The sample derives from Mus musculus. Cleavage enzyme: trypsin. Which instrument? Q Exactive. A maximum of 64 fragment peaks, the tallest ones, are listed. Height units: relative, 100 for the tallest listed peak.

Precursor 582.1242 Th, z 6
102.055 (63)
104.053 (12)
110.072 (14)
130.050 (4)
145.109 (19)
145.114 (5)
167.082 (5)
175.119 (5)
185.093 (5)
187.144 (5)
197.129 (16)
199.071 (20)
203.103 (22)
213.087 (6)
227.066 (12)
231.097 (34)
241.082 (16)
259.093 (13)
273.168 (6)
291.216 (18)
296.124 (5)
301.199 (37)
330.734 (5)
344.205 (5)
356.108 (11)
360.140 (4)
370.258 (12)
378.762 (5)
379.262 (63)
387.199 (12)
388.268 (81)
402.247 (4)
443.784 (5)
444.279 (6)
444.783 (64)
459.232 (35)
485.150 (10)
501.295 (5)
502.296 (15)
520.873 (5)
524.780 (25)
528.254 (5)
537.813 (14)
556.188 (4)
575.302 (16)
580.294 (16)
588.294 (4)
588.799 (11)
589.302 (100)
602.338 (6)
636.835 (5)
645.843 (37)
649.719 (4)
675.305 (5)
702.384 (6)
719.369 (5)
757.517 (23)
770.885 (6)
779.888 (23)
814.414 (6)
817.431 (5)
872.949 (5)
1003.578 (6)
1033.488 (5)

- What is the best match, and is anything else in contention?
  [+144.1021]-QADSETK[+144.1021]EIITEEPS[+79.9663]EEEADMPK[+144.1021]PK[+144.1021]
How sure: very likely
Also possible: [+144.1021]-QADSETK[+144.1021]EIIT[+79.9663]EEPSEEEADMPK[+144.1021]PK[+144.1021] [long shot]

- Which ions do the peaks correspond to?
  291.216 -> y1 +K[+144.1021], 388.268 -> y2 +P, 330.734 -> y3(2+) +K[+144.1021], 757.517 -> y4 +P, 379.262 -> y4(2+), 444.783 -> y5(2+) +M, 1003.578 -> y6 +D, 502.296 -> y6(2+), 537.813 -> y7(2+) +A, 602.338 -> y8(2+) +E, 273.168 -> b1 +[+144.1021]-Q, 344.205 -> b2 +A, 459.232 -> b3 +D, 675.305 -> b5 +SE, 524.780 -> b7(2+) +TK[+144.1021], 589.302 -> b8(2+) +E, 645.843 -> b9(2+) +I, 702.384 -> b10(2+) +I, 817.431 -> b12(2+) +TE, 370.258 -> y2-H2O, 814.414 -> y12-H3PO4(2+), 528.254 -> b4-H2O, 580.294 -> b8-H2O(2+), 636.835 -> b9-H2O(2+), 872.949 -> b13-H2O(2+), 203.103 -> int. ET-CO, 213.087 -> int. ET-H2O, 231.097 -> int. ET, 241.082 -> int. EE-H2O, 259.093 -> int. EE, 360.140 -> int. TEE, 402.247 -> int. K[+144.1021]E, 501.295 -> int. MPK[+144.1021], 102.055 -> imm. E, 104.053 -> imm. M, 145.109 -> intact tag

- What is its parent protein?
  Nucleolar RNA helicase 2 (Ddx21, Q9JIK5), residues 104 to 128.

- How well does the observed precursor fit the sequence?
  Calculated m/z: 582.1208; error: +5.8 ppm.

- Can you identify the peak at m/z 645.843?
  At m/z 645.843: b9(2+), corresponding to the first 9 residues (QADSETKEI), charge 2+.